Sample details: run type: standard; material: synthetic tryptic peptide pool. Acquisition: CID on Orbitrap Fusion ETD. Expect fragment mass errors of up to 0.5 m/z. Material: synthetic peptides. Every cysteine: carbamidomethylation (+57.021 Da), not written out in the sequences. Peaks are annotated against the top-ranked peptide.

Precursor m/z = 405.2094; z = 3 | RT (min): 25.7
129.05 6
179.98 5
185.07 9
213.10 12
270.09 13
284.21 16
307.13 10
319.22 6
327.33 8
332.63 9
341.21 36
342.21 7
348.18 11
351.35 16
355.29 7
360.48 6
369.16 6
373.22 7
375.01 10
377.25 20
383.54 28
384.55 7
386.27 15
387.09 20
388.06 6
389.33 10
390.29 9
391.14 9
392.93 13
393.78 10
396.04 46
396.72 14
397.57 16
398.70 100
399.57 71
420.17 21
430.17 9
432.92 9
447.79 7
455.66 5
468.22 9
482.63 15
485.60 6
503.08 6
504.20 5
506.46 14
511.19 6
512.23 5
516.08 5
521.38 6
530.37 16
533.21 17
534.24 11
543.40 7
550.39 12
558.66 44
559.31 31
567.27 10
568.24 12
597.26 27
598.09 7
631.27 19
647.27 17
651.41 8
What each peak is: 307.13 y2 +CK | 420.17 y3 +L | 533.21 y4 +L | 647.27 y5 +N | 392.93 y6++ +H | 530.37 y8++ +FQ | 558.66 y9++ +G | 430.17 b4 | 567.27 b5 +H | 341.21 b6++ +N | 397.57 b7++ +L | 129.05 y1-H2O | 284.21 b5++ or b3-H2O
Interpretation: PGFQHNLLCK
Confidence: 99%
Modified residues: only the fixed ones | Chemical formula: C54H84N16O14S | Precursor error: -0.8 ppm | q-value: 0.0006 | Order taken from the database: F3-Q4, C9-K10